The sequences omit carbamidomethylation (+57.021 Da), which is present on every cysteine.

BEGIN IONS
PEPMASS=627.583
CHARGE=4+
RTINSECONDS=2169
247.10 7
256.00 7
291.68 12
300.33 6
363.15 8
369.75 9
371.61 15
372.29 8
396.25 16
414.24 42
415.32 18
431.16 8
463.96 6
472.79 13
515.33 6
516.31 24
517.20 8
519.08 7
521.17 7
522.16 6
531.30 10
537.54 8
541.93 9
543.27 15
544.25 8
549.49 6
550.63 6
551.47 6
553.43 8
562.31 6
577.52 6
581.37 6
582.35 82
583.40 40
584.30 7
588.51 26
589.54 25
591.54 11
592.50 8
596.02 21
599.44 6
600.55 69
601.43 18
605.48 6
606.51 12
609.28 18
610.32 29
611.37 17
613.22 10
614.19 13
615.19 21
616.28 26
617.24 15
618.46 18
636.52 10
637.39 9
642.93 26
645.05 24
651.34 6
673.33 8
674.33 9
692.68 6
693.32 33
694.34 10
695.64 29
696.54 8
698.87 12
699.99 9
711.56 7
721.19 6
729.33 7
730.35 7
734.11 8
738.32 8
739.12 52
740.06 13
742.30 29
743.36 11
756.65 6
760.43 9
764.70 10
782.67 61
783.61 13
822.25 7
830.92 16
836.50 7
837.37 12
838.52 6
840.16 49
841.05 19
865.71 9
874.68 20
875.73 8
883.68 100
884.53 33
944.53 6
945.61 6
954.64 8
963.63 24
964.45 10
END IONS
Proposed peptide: RGLSPACSDSSTLTLIHSALHKR, 0.99
PTMs: only the fixed ones; Molecular formula: C105H179N35O34S; Organism: Rattus norvegicus; Measured neutral mass: 2506.303 Da; Stretches of unproven order: R1-S4, P5-A6, T14-H17, S18-A19, L20-R23
Annotated peaks: 553.43 y4, 711.56 y6, 588.51 y10^2+, 645.05 y11^2+, 695.64 y12^2+, 739.12 y13^2+, 782.67 y14^2+, 840.16 y15^2+, 883.68 y16^2+, 963.63 y17^2+, 414.24 b4, 582.35 b6, 291.68 b6^2+, 742.30 b7, 610.32 b12^2+, 396.25 b4-H2O, 583.40 b6 isotope, 743.36 b7 isotope

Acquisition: In terms of species, the sample is from Rattus norvegicus. Conditions of this sample: strain: Brown Norway; material: retina. The protease used was trypsin. What were the spectra measured on? LTQ Orbitrap Velos. Fragment m/z values are accurate only to about 0.5.